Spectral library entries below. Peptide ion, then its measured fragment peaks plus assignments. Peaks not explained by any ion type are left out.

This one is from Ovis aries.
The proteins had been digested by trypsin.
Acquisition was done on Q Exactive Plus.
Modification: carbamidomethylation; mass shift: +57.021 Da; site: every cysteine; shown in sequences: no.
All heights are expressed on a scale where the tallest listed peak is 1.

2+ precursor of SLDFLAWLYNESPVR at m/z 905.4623
<peak mz="136.075" i="0.20"/> imm. Y
<peak mz="158.092" i="0.07"/> y1-NH3
<peak mz="159.091" i="0.23"/> imm. W
<peak mz="173.128" i="0.40"/> a2
<peak mz="175.119" i="0.32"/> y1
<peak mz="201.123" i="0.22"/> b2
<peak mz="235.107" i="0.15"/> internal DF-CO
<peak mz="261.160" i="0.10"/> internal FL
<peak mz="263.102" i="0.17"/> internal DF
<peak mz="316.150" i="0.60"/> b3
<peak mz="354.214" i="0.10"/> y3-NH3
<peak mz="371.242" i="0.12"/> y3
<peak mz="376.187" i="0.12"/> internal LDF
<peak mz="435.227" i="0.09"/> a4
<peak mz="445.205" i="0.13"/> b4-H2O
<peak mz="447.223" i="0.11"/> internal DFLA
<peak mz="458.272" i="0.36"/> y4
<peak mz="463.220" i="0.10"/> b4
<peak mz="558.285" i="0.08"/> b5-H2O
<peak mz="647.336" i="0.08"/> b6
<peak mz="701.353" i="0.24"/> y6
<peak mz="864.419" i="0.85"/> y7
<peak mz="977.505" i="0.59"/> y8
<peak mz="1163.583" i="0.93"/> y9
<peak mz="1234.623" i="1.00"/> y10
<peak mz="1347.695" i="0.27"/> y11
ID confidence: 0.99

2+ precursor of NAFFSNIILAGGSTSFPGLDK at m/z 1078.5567
<peak mz="155.082" i="0.05"/> internal PG
<peak mz="158.092" i="0.10"/> a2
<peak mz="186.088" i="0.09"/> b2
<peak mz="228.133" i="0.06"/> internal NI
<peak mz="242.151" i="0.05"/> internal LAG
<peak mz="262.139" i="0.06"/> y2
<peak mz="268.165" i="0.11"/> internal PGL
<peak mz="299.172" i="0.06"/> internal LAGG
<peak mz="315.166" i="0.06"/> internal SNI
<peak mz="333.155" i="0.31"/> b3
<peak mz="375.225" i="0.05"/> y3
<peak mz="383.193" i="0.20"/> internal PGLD
<peak mz="432.243" i="0.08"/> y4
<peak mz="462.236" i="0.08"/> internal FSNI
<peak mz="480.218" i="0.05"/> b4
<peak mz="511.287" i="0.10"/> y5-H2O
<peak mz="529.298" i="1.00"/> y5
<peak mz="664.274" i="0.08"/> b6-NH3
<peak mz="676.376" i="0.10"/> y6
<peak mz="763.400" i="0.08"/> y7
<peak mz="777.352" i="0.10"/> b7-NH3
<peak mz="794.380" i="0.12"/> b7
<peak mz="951.465" i="0.06"/> y9
<peak mz="991.485" i="0.05"/> y10-NH3
<peak mz="1008.493" i="0.05"/> y10
<peak mz="1065.521" i="0.34"/> y11
<peak mz="1136.549" i="0.23"/> y12
<peak mz="1188.589" i="0.10"/> b12-NH3
<peak mz="1249.638" i="0.19"/> y13
<peak mz="1362.719" i="0.11"/> y14
<peak mz="1363.726" i="0.16"/> y14 iso1
ID confidence: 0.99

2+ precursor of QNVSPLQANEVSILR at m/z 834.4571
<peak mz="175.119" i="0.34"/> y1
<peak mz="225.097" i="0.31"/> b2-H2O
<peak mz="226.081" i="0.14"/> b2-NH3
<peak mz="243.109" i="0.27"/> b2
<peak mz="324.165" i="0.19"/> b3-H2O
<peak mz="342.177" i="0.17"/> b3
<peak mz="830.476" i="0.18"/> y7
<peak mz="901.507" i="0.45"/> y8
<peak mz="1029.571" i="0.29"/> y9
<peak mz="1142.661" i="0.33"/> y10
<peak mz="1239.708" i="1.00"/> y11
<peak mz="1326.732" i="0.56"/> y12
<peak mz="1425.804" i="0.16"/> y13
ID confidence: 0.99

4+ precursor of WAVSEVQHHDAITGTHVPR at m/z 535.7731
<peak mz="159.091" i="1.00"/> imm. W
<peak mz="175.119" i="0.57"/> y1
<peak mz="230.129" i="0.35"/> a2
<peak mz="254.653" i="0.15"/> y4^2
<peak mz="255.143" i="0.16"/> y2-NH3
<peak mz="258.123" i="0.31"/> b2
<peak mz="272.172" i="0.54"/> y2
<peak mz="371.240" i="0.31"/> y3
<peak mz="508.298" i="0.33"/> y4
<peak mz="602.320" i="0.17"/> y11^2
<peak mz="609.345" i="0.16"/> y5
<peak mz="666.368" i="0.52"/> y6
<peak mz="670.843" i="0.18"/> y12^2
<peak mz="767.416" i="0.86"/> y7
<peak mz="880.503" i="0.20"/> y8
<peak mz="892.444" i="0.39"/> y16^2
<peak mz="951.539" i="0.35"/> y9
<peak mz="1066.563" i="0.42"/> y10
<peak mz="1203.623" i="0.40"/> y11
ID confidence: 0.99

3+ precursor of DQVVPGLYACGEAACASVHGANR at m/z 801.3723
<peak mz="175.119" i="0.09"/> y1
<peak mz="216.098" i="0.05"/> a2
<peak mz="226.081" i="0.03"/> b2-H2O
<peak mz="227.066" i="0.08"/> b2-NH3
<peak mz="244.093" i="1.00"/> b2
<peak mz="268.165" i="0.19"/> internal PGL
<peak mz="343.161" i="0.50"/> b3
<peak mz="417.220" i="0.16"/> y4
<peak mz="431.229" i="0.07"/> internal PGLY
<peak mz="442.229" i="0.05"/> b4
<peak mz="502.264" i="0.07"/> internal PGLYA
<peak mz="554.280" i="0.18"/> y5
<peak mz="653.343" i="0.04"/> y6
<peak mz="662.296" i="0.04"/> internal PGLYAC
<peak mz="740.379" i="0.10"/> y7
<peak mz="765.830" i="0.03"/> y15^2
<peak mz="811.412" i="0.10"/> y8
<peak mz="971.445" i="0.15"/> y9
<peak mz="980.940" i="0.16"/> y19^2
<peak mz="1042.486" i="0.17"/> y10
<peak mz="1113.521" i="0.18"/> y11
<peak mz="1242.558" i="0.06"/> y12
<peak mz="1299.587" i="0.23"/> y13
<peak mz="1459.618" i="0.22"/> y14
<peak mz="1530.650" i="0.21"/> y15
<peak mz="1693.725" i="0.06"/> y16
ID confidence: 0.99